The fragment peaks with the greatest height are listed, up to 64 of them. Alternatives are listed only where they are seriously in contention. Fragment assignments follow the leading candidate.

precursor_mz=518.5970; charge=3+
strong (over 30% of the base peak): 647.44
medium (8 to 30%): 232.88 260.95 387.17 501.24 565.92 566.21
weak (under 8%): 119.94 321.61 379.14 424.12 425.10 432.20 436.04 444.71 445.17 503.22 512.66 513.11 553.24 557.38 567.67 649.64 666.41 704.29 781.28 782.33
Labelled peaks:
y(3) 432.20
y(6)++ 387.17
y(7)++ 445.17
y(8)++ 501.24
y(9)++ 565.92
y(10)++ 647.44
y(11)++ 704.29
b(2) 260.95
b(3) 424.12
b(4) 553.24
b(6) 781.28
precursor-H2O+++ 512.66
b(6) isotope 782.33
Ranking: {"FLYELDMPIKER": "99%"}
PTMs: none
Molecular formula: C72H112N16O20S
Error: -17.2 ppm
Bonds covered: 7 of 11
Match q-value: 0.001
From protein: Formate--tetrahydrofolate ligase (fhs, K0NKT5)
Location: 469-480
Precursor neutral mass: 1552.769 Da
Order not shown by the fragments: M7-I9, K10-R12

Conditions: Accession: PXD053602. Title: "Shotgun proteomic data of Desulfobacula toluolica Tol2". The sample is from Desulfobacula toluolica Tol2. Sample details: strain: Tol2; material: cells. Enzyme: trypsin. Acquired on Bruker Daltonics amaZon series. MS2 resolution: low (0.5 m/z tolerance).